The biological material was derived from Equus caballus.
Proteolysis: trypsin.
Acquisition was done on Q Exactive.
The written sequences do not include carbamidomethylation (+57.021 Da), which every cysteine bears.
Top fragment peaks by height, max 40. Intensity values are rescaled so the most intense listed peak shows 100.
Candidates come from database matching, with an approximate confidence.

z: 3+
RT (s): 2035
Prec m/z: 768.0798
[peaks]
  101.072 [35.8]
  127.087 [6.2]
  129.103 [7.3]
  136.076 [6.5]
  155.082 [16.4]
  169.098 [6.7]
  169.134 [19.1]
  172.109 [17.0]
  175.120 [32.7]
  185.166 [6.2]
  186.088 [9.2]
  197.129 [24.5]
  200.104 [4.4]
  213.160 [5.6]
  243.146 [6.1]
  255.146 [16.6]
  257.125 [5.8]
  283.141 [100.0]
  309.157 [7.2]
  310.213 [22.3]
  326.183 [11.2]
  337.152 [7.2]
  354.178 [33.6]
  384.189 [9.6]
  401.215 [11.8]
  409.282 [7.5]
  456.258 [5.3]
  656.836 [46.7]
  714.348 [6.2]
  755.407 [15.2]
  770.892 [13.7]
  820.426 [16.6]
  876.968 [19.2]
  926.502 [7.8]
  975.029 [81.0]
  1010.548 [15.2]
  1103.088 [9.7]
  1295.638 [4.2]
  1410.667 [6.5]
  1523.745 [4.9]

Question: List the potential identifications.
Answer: PGQAPVLVIDASNERPSGIPER (prob. 99%)

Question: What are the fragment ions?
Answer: b3+ at 283.141 | y18++ at 975.029 | y12++ at 656.836 | Imm-Q at 101.072 | b4+ at 354.178 | y1+ at 175.120 | int. PV at 197.129 | int. PVL at 310.213 | y16++ at 876.968 | int. PV-CO at 169.134 | int. QA-CO at 172.109 | a3+ at 255.146 | y15++ at 820.426 | b2+ at 155.082 | y7+ at 755.407 | y19++ at 1010.548 | y14++ at 770.892 | y3+ at 401.215 | a4+ at 326.183 | y21++ at 1103.088 | y3-NH3+ at 384.189 | int. GQ at 186.088 | y17++ at 926.502 | int. PVLV at 409.282 | b4-NH3+ at 337.152 | int. AP at 169.098 | y13-NH3+ at 1410.667 | int. VL-CO at 185.166 | a2+ at 127.087 | y13++ at 714.348 | int. GQA at 257.125 | int. VL at 213.160 | y8++ at 456.258 | y14-NH3+ at 1523.745 | int. QA at 200.104 | y12-NH3+ at 1295.638

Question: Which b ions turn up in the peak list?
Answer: b2, b3 and b4.